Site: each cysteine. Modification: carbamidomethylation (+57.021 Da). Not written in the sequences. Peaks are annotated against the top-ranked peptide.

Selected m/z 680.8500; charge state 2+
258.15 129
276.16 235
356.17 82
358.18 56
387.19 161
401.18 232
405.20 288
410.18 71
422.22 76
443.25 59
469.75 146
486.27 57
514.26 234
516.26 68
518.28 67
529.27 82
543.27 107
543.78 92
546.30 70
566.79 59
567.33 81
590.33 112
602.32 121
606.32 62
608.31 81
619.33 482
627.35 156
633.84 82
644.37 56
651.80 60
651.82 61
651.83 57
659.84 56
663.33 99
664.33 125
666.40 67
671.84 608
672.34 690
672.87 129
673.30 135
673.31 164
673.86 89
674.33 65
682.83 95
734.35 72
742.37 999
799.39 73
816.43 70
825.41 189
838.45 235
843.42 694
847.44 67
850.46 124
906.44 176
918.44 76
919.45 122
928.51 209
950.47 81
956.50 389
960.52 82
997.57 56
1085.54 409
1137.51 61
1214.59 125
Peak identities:
258.15,y2-H2O+
276.16,y2+
387.19,y3-H2O+
401.18,b3+
405.20,y3+
422.22,b7++
443.25,internal ILDT
469.75,b8-H2O++
486.27,a4+
514.26,b4+
518.28,y4+
529.27,y9-H2O++
543.27,b9++
619.33,y5+
627.35,b5+
671.84,prec-H2O++
672.34,prec-NH3++
734.35,y6+
742.37,b6+
825.41,b7-H2O+
843.42,b7+
847.44,y7+
928.51,a8+
956.50,b8+
960.52,y8+
1085.54,b9+
1214.59,b10+
Peptide call: REDILDTLEEK
Reliability: 99%
Elemental formula: C57H97N15O23; Monoisotopic mass: 1359.6882 Da; Explained intensity: 68%; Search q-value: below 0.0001; Stretches of unproven order: R1-D3

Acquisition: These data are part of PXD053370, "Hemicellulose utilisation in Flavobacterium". Organism of origin: Flavobacterium sp. F52. Experimental condition: strain: DSM2064 (UW101); material: whole cells; medium: minimal A medium with glucose. Cleavage enzyme: trypsin. The mass spectrometer used for acquisition was Orbitrap Fusion.